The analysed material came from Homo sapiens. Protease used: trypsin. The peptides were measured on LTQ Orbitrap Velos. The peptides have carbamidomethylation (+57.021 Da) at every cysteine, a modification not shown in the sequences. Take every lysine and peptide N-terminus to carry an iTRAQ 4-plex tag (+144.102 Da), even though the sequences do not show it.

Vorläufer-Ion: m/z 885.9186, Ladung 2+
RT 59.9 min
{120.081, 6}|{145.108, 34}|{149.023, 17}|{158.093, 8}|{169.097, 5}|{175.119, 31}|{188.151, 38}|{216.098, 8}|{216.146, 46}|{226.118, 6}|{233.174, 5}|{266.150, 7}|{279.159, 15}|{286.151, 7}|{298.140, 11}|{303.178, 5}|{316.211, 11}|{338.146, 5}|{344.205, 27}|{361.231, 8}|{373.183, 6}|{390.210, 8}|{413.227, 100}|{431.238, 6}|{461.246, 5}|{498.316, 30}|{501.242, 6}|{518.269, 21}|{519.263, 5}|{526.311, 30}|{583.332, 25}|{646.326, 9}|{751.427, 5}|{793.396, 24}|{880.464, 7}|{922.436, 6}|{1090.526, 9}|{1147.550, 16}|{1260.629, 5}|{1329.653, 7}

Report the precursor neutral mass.
1769.823 Da, from (m/z − 1.00728) × 2.

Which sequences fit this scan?
AQS[Phospho]LGPAEFQGASQR - confident

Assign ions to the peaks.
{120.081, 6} Imm-F|{145.108, 34} tag ion|{149.023, 17} unknown|{158.093, 8} y1-NH3|{169.097, 5} internal PA|{175.119, 31} y1|{188.151, 38} a1|{216.098, 8} internal SQ|{216.146, 46} b1|{226.118, 6} internal GPA|{233.174, 5} unknown|{266.150, 7} unknown|{279.159, 15} unknown|{286.151, 7} y2-NH3|{298.140, 11} internal PAE|{303.178, 5} y2|{316.211, 11} a2|{338.146, 5} unknown|{344.205, 27} b2|{361.231, 8} unknown|{373.183, 6} y3-NH3|{390.210, 8} y3|{413.227, 100} b3-H3PO4|{431.238, 6} unknown|{461.246, 5} y4|{498.316, 30} unknown|{501.242, 6} y5-NH3|{518.269, 21} y5|{519.263, 5} y5 M+1|{526.311, 30} b4-H3PO4|{583.332, 25} b5-H3PO4|{646.326, 9} y6|{751.427, 5} b7-H3PO4|{793.396, 24} y7|{880.464, 7} b8-H3PO4|{922.436, 6} y8|{1090.526, 9} y10|{1147.550, 16} y11|{1260.629, 5} y12|{1329.653, 7} y13-H3PO4